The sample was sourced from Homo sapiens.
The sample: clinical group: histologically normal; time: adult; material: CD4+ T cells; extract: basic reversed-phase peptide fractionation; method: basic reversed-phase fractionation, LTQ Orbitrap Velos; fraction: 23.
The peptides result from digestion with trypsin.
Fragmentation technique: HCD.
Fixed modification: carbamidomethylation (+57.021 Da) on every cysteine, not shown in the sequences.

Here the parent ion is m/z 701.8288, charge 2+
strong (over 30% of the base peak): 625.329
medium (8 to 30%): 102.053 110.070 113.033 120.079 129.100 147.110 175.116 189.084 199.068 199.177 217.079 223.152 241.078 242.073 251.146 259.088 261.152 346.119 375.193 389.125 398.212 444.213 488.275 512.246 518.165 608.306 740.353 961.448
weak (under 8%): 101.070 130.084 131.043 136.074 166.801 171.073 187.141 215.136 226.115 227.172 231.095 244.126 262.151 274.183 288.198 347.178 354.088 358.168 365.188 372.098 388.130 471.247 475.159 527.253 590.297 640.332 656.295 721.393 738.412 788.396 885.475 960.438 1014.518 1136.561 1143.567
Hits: {"[+43.0058]-SEEEFIHINNK": "highly likely"}
Chemical formula: C60H91N17O22 | Calculated mass: 1401.6525 Da | Intensity explained: 51% | Cleavages seen: 10 of 10 | Species: Homo sapiens | Measured neutral mass: 1401.643 Da | Order not shown by the fragments: none
Fragment annotation: 147.110 y1 +K | 261.152 y2 +N | 375.193 y3 +N | 488.275 y4 +I | 625.329 y5 +H | 738.412 y6 +I | 885.475 y7 +F | 1014.518 y8 +E | 1143.567 y9 +E | 131.043 b1 +[+43.0058]-S | 389.125 b3 +EE | 518.165 b4 +E | 129.100 y1-H2O | 130.084 y1-NH3 | 244.126 y2-NH3 | 358.168 y3-NH3 | 471.247 y4-NH3 | 608.306 y5-NH3 | 721.393 y6-NH3 | 242.073 b2-H2O | 365.188 internal HIN | 388.130 internal EEE | 398.212 internal FIH | 527.253 internal EFIH | 102.053 immonium E | 110.070 immonium H | 120.079 immonium F